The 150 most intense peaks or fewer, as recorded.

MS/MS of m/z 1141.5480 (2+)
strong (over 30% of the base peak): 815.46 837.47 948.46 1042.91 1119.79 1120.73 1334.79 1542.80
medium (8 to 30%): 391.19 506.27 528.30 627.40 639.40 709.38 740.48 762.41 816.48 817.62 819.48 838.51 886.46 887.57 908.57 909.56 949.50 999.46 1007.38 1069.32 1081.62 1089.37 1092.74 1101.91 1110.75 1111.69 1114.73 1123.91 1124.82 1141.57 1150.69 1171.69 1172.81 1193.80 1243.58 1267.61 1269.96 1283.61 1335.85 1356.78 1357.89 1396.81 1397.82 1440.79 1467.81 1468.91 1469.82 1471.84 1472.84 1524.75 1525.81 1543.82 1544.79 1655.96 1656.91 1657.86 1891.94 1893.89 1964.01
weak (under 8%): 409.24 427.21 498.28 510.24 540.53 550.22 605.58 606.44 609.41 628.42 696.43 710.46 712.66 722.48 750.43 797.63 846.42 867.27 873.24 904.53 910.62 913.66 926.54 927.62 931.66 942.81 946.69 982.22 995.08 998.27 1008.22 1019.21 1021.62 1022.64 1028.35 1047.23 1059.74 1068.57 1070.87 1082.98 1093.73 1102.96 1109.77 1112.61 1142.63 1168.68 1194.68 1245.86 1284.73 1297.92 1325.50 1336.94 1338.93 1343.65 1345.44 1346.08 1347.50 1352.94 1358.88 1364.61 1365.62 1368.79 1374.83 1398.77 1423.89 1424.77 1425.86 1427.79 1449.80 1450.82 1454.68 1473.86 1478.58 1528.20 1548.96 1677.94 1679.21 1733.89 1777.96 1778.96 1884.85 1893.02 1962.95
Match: TPAEEVIADYTALAPLVDDEK, carrying a sodium ion in place of a proton (+21.982 Da) at an undetermined site (prob. 90%)
Protein match: Uncharacterized protein (Tb06.4M18.330, Q584U8)
Identified fragments:
391.19: y3+
506.27: y4+
510.24: b5-H2O+
528.30: b5+
609.41: b6-H2O+
627.40: b6+
628.42: b6+ isotope
722.48: b7-H2O+
740.48: b7+
815.46: y7+
816.48: y7+ isotope
886.46: y8+
948.46: b9+
949.50: b9+ isotope
999.46: y9+
1007.38: y18++
1042.91: y19++
1171.69: y11+
1172.81: y11+ isotope
1283.61: b12+
1284.73: b12+ isotope
1334.79: y12+
1335.85: y12+ isotope
1368.79: a13+
1396.81: b13+
1397.82: b13+ isotope
1449.80: b14-H2O+
1450.82: b14-H2O+ isotope
1454.68: y13-NH3+
1467.81: b14+
1468.91: b14+ isotope
1471.84: y13+
1472.84: y13+ isotope
1524.75: y14-H2O+
1525.81: y14-NH3+
1542.80: y14+
1543.82: y14+ isotope
1655.96: y15+
1656.91: y15+ isotope
1677.94: b16+
1891.94: b18+
1893.02: b18+ isotope

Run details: The sample was obtained from Trypanosoma brucei brucei TREU927. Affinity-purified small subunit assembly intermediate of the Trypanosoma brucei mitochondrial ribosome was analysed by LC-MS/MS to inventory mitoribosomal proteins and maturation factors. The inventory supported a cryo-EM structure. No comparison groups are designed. Recorded for this sample: strain: TREU927; material: affinity-purified mitoribosomal small subunit assembly intermediate. Peptides were generated by digestion with trypsin. The measurements were made on LTQ Orbitrap Elite. The fragment scans are low resolution (about ±0.5 m/z).